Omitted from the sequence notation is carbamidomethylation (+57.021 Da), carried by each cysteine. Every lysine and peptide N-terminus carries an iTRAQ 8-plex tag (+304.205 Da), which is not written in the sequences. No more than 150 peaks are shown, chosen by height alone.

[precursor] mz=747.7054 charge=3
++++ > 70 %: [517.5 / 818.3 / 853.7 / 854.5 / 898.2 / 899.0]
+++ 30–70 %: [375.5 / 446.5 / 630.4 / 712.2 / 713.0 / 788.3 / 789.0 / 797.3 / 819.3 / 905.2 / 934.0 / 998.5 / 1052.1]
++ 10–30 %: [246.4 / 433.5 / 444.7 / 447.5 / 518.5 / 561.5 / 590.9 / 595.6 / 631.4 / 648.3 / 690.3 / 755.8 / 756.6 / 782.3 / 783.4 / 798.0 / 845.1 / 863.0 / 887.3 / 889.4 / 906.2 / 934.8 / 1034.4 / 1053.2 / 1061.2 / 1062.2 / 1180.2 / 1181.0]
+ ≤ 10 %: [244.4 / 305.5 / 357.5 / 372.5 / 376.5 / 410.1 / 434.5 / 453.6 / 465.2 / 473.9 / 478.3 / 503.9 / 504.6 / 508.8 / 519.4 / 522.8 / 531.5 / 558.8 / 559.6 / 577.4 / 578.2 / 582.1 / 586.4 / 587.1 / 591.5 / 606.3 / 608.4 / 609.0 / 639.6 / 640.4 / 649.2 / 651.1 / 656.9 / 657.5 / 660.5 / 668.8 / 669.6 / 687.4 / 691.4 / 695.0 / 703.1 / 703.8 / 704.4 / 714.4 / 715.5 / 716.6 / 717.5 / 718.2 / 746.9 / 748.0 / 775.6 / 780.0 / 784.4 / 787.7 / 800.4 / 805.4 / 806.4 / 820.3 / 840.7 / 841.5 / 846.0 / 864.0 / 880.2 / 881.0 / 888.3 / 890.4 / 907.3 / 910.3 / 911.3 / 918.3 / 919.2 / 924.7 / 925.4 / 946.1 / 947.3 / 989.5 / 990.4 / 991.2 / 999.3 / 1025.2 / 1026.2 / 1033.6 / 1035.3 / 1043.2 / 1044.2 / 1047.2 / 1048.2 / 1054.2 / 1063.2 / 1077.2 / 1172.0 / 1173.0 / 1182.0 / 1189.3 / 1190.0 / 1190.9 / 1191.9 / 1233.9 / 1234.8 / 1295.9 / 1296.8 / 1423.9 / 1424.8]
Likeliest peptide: QQEQSFQDQSTLAAEAR
How sure: high
Modified residues: only the fixed ones; Monoisotopic mass: 2240.0976 Da; Mass error: -1.4 ppm; Cleavages seen: 12 of 16; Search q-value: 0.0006; Protein: tRNA-splicing endonuclease subunit Sen34 (Tsen34, A0ABK0L8H2); Protein positions: 106-122
Ion assignments: y2 = 246.4; y3 = 375.5; y4 = 446.5; y5 = 517.5; y6 = 630.4; y11^2 = 595.6; y16^2 = 905.2; b1 = 433.5; b2 = 561.5; b3 = 690.3; b7^2 = 590.9; b8^2 = 648.3; b10^2 = 755.8; b11^2 = 806.4; b12^2 = 863.0; b13^2 = 898.2; b14^2 = 934.0; b15^2 = 998.5; b5-18 = 887.3; b13-18^2 = 889.4; y13^2 or b9^2 = 712.2; y8 or b4 = 818.3; b16^2 or b6-18 = 1034.4; y3 13C = 376.5; b1 13C = 434.5; y4 13C = 447.5; y5 13C = 518.5; y6 13C = 631.4; b3 13C = 691.4; b5-18 13C = 888.3

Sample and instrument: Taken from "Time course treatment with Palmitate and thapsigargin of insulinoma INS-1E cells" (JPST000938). Origin (species): Rattus rattus. Protein cleavage by trypsin. Data were collected with CID fragmentation on LTQ Orbitrap Velos. MS2 resolution: low (0.5 m/z tolerance).